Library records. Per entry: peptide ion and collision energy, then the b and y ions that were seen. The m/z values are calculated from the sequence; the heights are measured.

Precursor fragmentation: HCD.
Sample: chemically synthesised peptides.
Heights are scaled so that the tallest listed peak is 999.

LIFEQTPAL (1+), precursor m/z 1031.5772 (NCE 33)
BEGIN PEAKS
732.393 <330> "b6"
631.345 <170> "b5"
503.286 <340> "b4"
401.239 <430> "y4"
374.244 <340> "b3"
300.192 <999> "y3"
227.175 <619> "b2"
203.139 <80> "y2"
END PEAKS

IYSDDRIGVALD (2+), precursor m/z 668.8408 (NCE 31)
BEGIN PEAKS
1223.590 <270> "y11"
1090.553 <490> "b10"
1060.527 <999> "y10"
1019.516 <200> "b9"
973.495 <100> "y9"
920.447 <90> "b8"
863.426 <40> "b7"
858.468 <190> "y8"
750.342 <70> "b6"
743.441 <50> "y7"
545.780 <60> "b10²⁺"
510.261 <50> "b9²⁺"
479.214 <10> "b4"
460.727 <30> "b8²⁺"
364.187 <30> "b3"
318.166 <50> "y3"
277.155 <260> "b2"
247.129 <260> "y2"
134.045 <30> "y1"
END PEAKS

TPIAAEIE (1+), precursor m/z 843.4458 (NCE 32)
BEGIN PEAKS
696.393 <100> "b7"
583.309 <999> "b6"
454.266 <669> "b5"
383.229 <859> "b4"
312.192 <559> "b3"
261.145 <110> "y2"
199.108 <270> "b2"
148.060 <90> "y1"
END PEAKS

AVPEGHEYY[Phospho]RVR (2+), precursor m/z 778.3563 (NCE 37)
BEGIN PEAKS
1385.600 <40> "y10"
1282.525 <20> "b10"
1159.504 <60> "y8"
1102.483 <30> "y7"
965.424 <140> "y6"
836.381 <160> "y5"
742.838 <50> "y11²⁺"
720.331 <10> "b7"
693.304 <999> "y10²⁺"
673.318 <60> "y4"
580.256 <330> "y8²⁺"
551.745 <120> "y7²⁺"
430.288 <20> "y3"
274.187 <30> "y2"
175.119 <130> "y1"
171.113 <40> "b2"
END PEAKS

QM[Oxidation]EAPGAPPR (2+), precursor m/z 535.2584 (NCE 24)
BEGIN PEAKS
794.416 <160> "y8"
701.292 <50> "b7"
665.373 <100> "y7"
594.336 <999> "y6"
497.283 <50> "y5"
476.181 <90> "b4"
440.262 <30> "y4"
405.144 <30> "b3"
369.224 <529> "y3"
333.190 <30> "y7²⁺"
297.672 <190> "y6²⁺"
276.101 <70> "b2"
272.172 <20> "y2"
175.119 <10> "y1"
END PEAKS

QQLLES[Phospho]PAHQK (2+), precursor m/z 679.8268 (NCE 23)
BEGIN PEAKS
1102.529 <999> "y9"
989.445 <799> "y8"
876.361 <739> "y7"
747.319 <899> "y6"
580.320 <989> "y5"
551.768 <529> "y9²⁺"
483.293 <270> "b4"
370.208 <410> "b3"
275.171 <509> "y2"
257.124 <829> "b2"
147.113 <270> "y1"
END PEAKS

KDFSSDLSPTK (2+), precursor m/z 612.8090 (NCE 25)
BEGIN PEAKS
1096.516 <999> "y10"
1078.505 <167> "b10"
981.489 <520> "y9"
880.405 <271> "b8"
834.420 <271> "y8"
793.373 <104> "b7"
747.388 <167> "y7"
680.289 <437> "b6"
660.356 <62> "y6"
565.262 <21> "b5"
545.329 <520> "y5"
539.756 <21> "b10²⁺"
478.230 <62> "b4"
432.245 <229> "y4"
391.198 <167> "b3"
345.213 <624> "y3"
248.160 <83> "y2"
244.129 <312> "b2"
147.113 <208> "y1"
END PEAKS

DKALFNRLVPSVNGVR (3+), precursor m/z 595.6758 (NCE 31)
BEGIN PEAKS
1057.615 <60> "b9"
958.547 <20> "b8"
940.557 <20> "y9"
845.463 <10> "b7"
827.473 <30> "y8"
771.449 <999> "y14²⁺"
735.931 <519> "y13²⁺"
728.405 <609> "y7"
679.389 <350> "y12²⁺"
670.888 <10> "b12²⁺"
631.352 <90> "y6"
605.854 <90> "y11²⁺"
577.838 <10> "b10²⁺"
548.833 <10> "y10²⁺"
544.320 <40> "y5"
529.311 <150> "b9²⁺"
479.777 <90> "b8²⁺"
445.252 <50> "y4"
428.250 <40> "b4"
423.235 <60> "b7²⁺"
414.240 <10> "y8²⁺"
364.706 <290> "y7²⁺"
331.209 <30> "y3"
315.166 <140> "b3"
244.129 <170> "b2"
175.119 <60> "y1"
END PEAKS

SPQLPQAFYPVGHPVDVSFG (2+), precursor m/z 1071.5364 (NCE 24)
BEGIN PEAKS
1716.838 <440> "y16"
1491.727 <180> "y14"
1422.716 <140> "b13"
1420.690 <220> "y13"
1273.621 <350> "y12"
1110.558 <749> "y11"
1034.020 <180> "b19²⁺"
1032.515 <270> "b9"
960.486 <130> "b18²⁺"
916.970 <120> "b17²⁺"
914.437 <150> "y9"
869.452 <190> "b8"
858.923 <999> "y16²⁺"
809.922 <100> "b15²⁺"
722.383 <100> "b7"
720.356 <290> "y7"
426.235 <440> "b4"
409.208 <140> "y4"
313.151 <190> "b3"
END PEAKS

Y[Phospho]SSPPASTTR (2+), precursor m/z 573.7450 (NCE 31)
BEGIN PEAKS
903.453 <10> "y9"
816.421 <100> "y8"
729.389 <320> "y7"
632.336 <380> "y6"
535.283 <70> "y5"
464.246 <60> "y4"
418.101 <90> "b3"
408.714 <50> "y8²⁺"
377.214 <30> "y3"
365.198 <999> "y7²⁺"
331.069 <90> "b2"
316.672 <110> "y6²⁺"
276.167 <20> "y2"
175.119 <10> "y1"
END PEAKS

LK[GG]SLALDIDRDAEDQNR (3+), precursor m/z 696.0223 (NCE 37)
BEGIN PEAKS
986.988 <100> "y16²⁺"
865.919 <999> "y15²⁺"
847.354 <100> "y7"
822.403 <240> "y14²⁺"
765.861 <270> "y13²⁺"
732.327 <180> "y6"
730.342 <120> "y12²⁺"
673.800 <80> "y11²⁺"
661.290 <30> "y5"
627.382 <10> "b5"
616.287 <330> "y10²⁺"
559.745 <30> "y9²⁺"
532.247 <80> "y4"
502.231 <280> "y8²⁺"
443.261 <60> "b3"
417.220 <400> "y3"
356.229 <40> "b2"
289.162 <20> "y2"
175.119 <130> "y1"
END PEAKS

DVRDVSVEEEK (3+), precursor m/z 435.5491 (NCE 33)
BEGIN PEAKS
771.400 <60> "b7"
720.341 <170> "y6"
672.331 <609> "b6"
633.309 <320> "y5"
585.299 <380> "b5"
545.772 <90> "y9²⁺"
534.241 <629> "y4"
486.231 <679> "b4"
405.198 <190> "y3"
371.204 <180> "b3"
276.155 <320> "y2"
243.619 <130> "b4²⁺"
215.103 <40> "b2"
147.113 <999> "y1"
END PEAKS

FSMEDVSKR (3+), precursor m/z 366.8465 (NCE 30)
BEGIN PEAKS
864.424 <30> "y7"
733.384 <999> "y6"
604.341 <659> "y5"
489.314 <420> "y4"
476.232 <140> "y8²⁺"
432.716 <160> "y7²⁺"
390.246 <410> "y3"
367.196 <110> "y6²⁺"
303.214 <70> "y2"
302.674 <40> "y5²⁺"
245.161 <50> "y4²⁺"
235.108 <50> "b2"
195.627 <10> "y3²⁺"
175.119 <260> "y1"
END PEAKS